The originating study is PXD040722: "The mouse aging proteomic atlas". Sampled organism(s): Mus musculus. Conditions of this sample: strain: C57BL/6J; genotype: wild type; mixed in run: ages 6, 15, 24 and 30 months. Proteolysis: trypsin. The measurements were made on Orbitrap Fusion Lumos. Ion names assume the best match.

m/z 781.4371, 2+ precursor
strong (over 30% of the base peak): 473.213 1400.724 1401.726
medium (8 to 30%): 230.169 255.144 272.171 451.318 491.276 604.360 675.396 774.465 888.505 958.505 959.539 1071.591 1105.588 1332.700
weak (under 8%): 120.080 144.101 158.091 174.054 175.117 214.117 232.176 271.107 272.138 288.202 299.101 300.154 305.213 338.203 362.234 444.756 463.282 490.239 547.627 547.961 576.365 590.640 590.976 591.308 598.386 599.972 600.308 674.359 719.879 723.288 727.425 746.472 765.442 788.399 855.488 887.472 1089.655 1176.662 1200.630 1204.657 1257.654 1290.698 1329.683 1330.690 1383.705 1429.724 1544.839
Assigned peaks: y1-NH3 = 158.091 | y1 = 175.117 | int VN = 214.117 | y2-NH3 = 255.144 | y2 = 272.171 | whole tag = 305.213 | b1 = 362.234 | a2 = 463.282 | y3-NH3 = 473.213 | y3 = 490.239 | b2 = 491.276 | a3 = 576.365 | b3 = 604.360 | y5 = 674.359 | b4 = 675.396 | a5 = 746.472 | b5 = 774.465 | y6 = 788.399 | y7 = 887.472 | b6 = 888.505 | y8 = 958.505 | b7 = 959.539 | y9 = 1071.591 | y10 = 1200.630 | b9 = 1290.698
What it could be:
  (+304.21)-GEIAVNALW(+31.99)PR, 0.90
Modified residues: a TMTpro tag on the N-terminus and dioxidation on W9
Theoretical neutral mass: 1560.8585 Da
Precursor error: +0.7 ppm
Cleavages seen: 10 of 10
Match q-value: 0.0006
Precursor neutral mass: 1560.860 Da